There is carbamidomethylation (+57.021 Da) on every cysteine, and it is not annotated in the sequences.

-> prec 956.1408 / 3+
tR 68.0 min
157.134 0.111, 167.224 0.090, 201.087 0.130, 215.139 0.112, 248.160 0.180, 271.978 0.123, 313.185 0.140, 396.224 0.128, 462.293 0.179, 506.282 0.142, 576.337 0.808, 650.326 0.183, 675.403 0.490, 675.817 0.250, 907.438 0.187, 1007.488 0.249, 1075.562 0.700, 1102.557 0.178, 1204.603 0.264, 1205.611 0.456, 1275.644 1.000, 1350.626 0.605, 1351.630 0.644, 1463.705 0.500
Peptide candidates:
#1 ALQEAHQQTLDDLQAEEDK(fo)VNTLTK	90%
Chemical formula: C120H196N34O47 | Precursor error: +0.5 ppm | Matched intensity: 86% | Bond coverage: 12 of 24 | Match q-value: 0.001 | Residues whose order the peaks leave open: A1-Q3, E4-H6, Q7-T9, L10-D12, E17-K19, T22-L23, T24-K25
Peaks accounted for:
157.134 0.111 [a2], 167.224 0.090 [unassigned], 201.087 0.130 [internal EA], 215.139 0.112 [internal TL], 248.160 0.180 [y2], 271.978 0.123 [unassigned], 313.185 0.140 [b3], 396.224 0.128 [unassigned], 462.293 0.179 [y4], 506.282 0.142 [unassigned], 576.337 0.808 [y5], 650.326 0.183 [b6], 675.403 0.490 [y6], 675.817 0.250 [b12²⁺], 907.438 0.187 [unassigned], 1007.488 0.249 [b9], 1075.562 0.700 [y9], 1102.557 0.178 [b10-H2O], 1204.603 0.264 [y10], 1205.611 0.456 [unassigned], 1275.644 1.000 [y11], 1350.626 0.605 [b12], 1351.630 0.644 [b12 13C], 1463.705 0.500 [b13]

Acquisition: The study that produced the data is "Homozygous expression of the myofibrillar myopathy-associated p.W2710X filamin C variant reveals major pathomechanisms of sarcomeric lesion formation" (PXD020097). Species sampled: Mus musculus. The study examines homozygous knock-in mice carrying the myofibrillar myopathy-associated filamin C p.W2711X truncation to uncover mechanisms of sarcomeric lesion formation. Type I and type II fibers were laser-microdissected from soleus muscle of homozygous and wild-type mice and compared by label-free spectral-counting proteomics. Recorded for this sample: material: soleus muscle fiber sarcoplasm, laser-microdissected; extract: tryptic digest. The digestion used trypsin. Acquisition instrument: Q Exactive.